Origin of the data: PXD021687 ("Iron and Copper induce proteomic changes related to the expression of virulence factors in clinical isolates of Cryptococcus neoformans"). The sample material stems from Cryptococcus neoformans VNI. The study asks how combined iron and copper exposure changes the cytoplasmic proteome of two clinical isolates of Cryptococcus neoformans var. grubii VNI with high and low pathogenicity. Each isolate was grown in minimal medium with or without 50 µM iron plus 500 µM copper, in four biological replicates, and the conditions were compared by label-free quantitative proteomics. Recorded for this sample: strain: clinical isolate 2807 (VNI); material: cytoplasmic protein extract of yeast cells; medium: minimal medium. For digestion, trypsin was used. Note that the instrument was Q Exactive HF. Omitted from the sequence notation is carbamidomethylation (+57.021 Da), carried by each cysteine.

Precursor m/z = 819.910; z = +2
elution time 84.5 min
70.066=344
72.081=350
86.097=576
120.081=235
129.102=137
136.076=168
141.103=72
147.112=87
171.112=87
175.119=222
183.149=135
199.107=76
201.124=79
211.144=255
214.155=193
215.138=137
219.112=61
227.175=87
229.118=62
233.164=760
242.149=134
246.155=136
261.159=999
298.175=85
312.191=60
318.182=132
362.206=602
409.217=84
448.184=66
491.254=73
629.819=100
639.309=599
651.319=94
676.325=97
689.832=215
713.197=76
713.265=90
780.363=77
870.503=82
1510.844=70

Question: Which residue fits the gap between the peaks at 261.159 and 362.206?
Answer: The difference is 101.047, which corresponds to threonine (T), residue mass 101.048.

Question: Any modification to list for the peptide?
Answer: None to report.

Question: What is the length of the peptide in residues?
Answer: The peptide is 14 residues long.

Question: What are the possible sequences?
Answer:
- FITPLSEAENQYAR	99%

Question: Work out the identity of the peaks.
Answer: 70.066 imm P; 86.097 imm L/I; 120.081 imm F; 136.076 imm Y; 171.112 internal-TP-28; 175.119 y1; 183.149 internal-PL-28; 199.107 internal-TP; 201.124 internal-LS; 211.144 internal-PL; 215.138 internal-IT; 233.164 a2; 246.155 y2; 261.159 b2; 298.175 internal-PLS; 312.191 internal-ITP; 362.206 b3; 409.217 y3; 639.309 y11^2; 651.319 y5; 689.832 y12^2; 780.363 y6

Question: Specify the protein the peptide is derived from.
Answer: Inositol hexakisphosphate and diphosphoinositol-pentakisphosphate kinase (CNAG_02161, J9VSQ9), residues 338 to 351.

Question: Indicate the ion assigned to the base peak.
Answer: The identity of the m/z 261.159 peak is b2: the first 2 residues (FI), charge 1+.

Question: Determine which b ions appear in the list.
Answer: b2 and b3.

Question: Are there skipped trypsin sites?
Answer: None.